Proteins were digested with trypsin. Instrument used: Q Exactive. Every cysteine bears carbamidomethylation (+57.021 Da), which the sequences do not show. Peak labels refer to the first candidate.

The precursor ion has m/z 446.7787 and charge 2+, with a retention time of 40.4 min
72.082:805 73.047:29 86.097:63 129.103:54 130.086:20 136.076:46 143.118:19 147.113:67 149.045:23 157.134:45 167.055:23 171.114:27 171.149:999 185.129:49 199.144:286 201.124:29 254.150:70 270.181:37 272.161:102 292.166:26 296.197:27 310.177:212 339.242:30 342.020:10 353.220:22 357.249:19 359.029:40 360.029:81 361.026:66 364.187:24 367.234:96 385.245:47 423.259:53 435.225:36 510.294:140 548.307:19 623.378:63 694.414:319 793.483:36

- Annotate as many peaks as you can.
  * 147.113 = y1 +K
* 310.177 = y2 +Y
* 423.259 = y3 +L
* 510.294 = y4 +S
* 623.378 = y5 +I
* 694.414 = y6 +A
* 793.483 = y7 +V
* 199.144 = b2 +VV
* 270.181 = b3 +A
* 129.103 = y1-H2O
* 130.086 = y1-NH3
* 292.166 = y2-H2O
* 171.149 = a2
* 143.118 = internal-VA-CO
* 157.134 = internal-AI-CO
* 171.114 = internal-VA
* 185.129 = internal-AI
* 201.124 = internal-IS
* 254.150 = internal-AIS-H2O
* 272.161 = internal-AIS
* 364.187 = internal-SLY
* 385.245 = internal-AISL
* 72.082 = imm(V)
* 86.097 = imm(L/I)
* 136.076 = imm(Y)

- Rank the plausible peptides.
  VVAISLYK
Confidence in the match: 99%

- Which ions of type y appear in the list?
  y1, y2, y3, y4, y5, y6 and y7.